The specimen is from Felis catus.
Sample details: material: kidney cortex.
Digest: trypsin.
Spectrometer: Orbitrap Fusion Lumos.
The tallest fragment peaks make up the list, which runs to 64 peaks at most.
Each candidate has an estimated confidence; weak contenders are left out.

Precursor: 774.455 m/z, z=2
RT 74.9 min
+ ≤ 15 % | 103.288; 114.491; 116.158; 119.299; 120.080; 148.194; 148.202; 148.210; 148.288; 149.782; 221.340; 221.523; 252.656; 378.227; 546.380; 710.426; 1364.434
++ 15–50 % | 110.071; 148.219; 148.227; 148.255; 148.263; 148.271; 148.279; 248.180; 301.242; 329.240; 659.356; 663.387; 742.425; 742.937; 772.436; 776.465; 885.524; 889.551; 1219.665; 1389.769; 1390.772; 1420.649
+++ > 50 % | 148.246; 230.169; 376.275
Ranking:
1. [TMT6plex]-VSQDLIGTEK[TMT6plex] (confidence 99%)
Mods: a TMT 6/10/11-plex tag on the N-terminus and a TMT 6/10/11-plex tag on K10
Formula: C62[13C]8H120N14[15N]2O22
Theoretical neutral mass: 1546.8972 Da
Bonds covered: 5 of 9
Protein: IKBKB interacting protein (IKBIP, A0ABI7Z4U2)
Protein's organism: Felis catus
Order not shown by the fragments: S2-D4, G7-E9
Peaks accounted for:
y1 376.275
y4 663.387
y5 776.465
y6 889.551
y9 1219.665
b1 329.240
b4 659.356
b5 772.436
b6 885.524
a1 301.242
tag ion 230.169